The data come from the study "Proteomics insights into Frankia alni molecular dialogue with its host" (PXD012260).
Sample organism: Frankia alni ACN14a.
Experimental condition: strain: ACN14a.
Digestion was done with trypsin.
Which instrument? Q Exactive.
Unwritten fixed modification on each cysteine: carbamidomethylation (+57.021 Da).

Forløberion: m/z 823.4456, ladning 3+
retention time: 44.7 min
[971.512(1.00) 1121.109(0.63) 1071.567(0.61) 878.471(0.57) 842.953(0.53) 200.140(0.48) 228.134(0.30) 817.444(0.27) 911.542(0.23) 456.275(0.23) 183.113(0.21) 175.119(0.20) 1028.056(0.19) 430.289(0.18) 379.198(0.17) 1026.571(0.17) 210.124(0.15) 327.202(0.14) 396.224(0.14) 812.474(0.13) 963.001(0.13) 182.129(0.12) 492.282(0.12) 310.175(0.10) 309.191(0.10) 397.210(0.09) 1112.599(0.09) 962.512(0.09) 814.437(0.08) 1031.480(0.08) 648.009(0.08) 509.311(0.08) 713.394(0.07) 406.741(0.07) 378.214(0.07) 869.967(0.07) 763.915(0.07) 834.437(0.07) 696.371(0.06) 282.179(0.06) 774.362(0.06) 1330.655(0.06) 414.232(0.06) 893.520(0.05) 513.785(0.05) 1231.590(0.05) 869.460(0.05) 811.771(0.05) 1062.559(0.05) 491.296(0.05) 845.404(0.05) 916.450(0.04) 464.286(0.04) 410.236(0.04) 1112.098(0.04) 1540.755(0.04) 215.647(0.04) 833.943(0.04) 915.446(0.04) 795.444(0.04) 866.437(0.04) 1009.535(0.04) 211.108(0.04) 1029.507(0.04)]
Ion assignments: y1 +R 175.119; y3 +VR 430.289; y3++ 215.647; y7 812.474; y7++ 406.741; y8 +V 911.542; y8++ 456.275; y9 +D 1026.571; y9++ 513.785; y14++ 763.915; y15++ +T 814.437; y16++ +G 842.953; y17++ +A 878.471; y18++ +W 971.512; y19++ +I 1028.056; y20++ +S 1071.567; y21++ +V 1121.109; b2 +QV 228.134; b3 +V 327.202; b4 +S 414.232; b6 +IW 713.394; b19++ 962.512; y7-NH3 795.444; y9-NH3 1009.535; y16-H2O++ 833.943; y16-NH3++ 834.437; y17-H2O++ 869.460; y17-NH3++ 869.967; y18-NH3++ 963.001; y20-H2O++ 1062.559; y21-H2O++ 1112.098; y21-NH3++ 1112.599; b2-H2O 210.124; b2-NH3 211.108; b3-H2O 309.191; b3-NH3 310.175; b4-H2O 396.224; b4-NH3 397.210; b5-H2O 509.311; b6-NH3 696.371; b15-NH3 1540.755; a2 200.140; precursor-H2O+++ 817.444
First choice: QVVSIWAGTTGKVDDVPVADVRR
Reliability: 99%
Modified residues: none
Elemental formula: C108H178N32O34
Monoisotopic mass: 2467.3183 Da
Share of listed intensity explained: 84%
Backbone bonds with an ion: 14 of 22
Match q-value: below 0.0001
Neutral mass: 2467.315 Da
Order not fixed by the main ion series: Q1-V2, T10-D14, P17-A19, V21-R22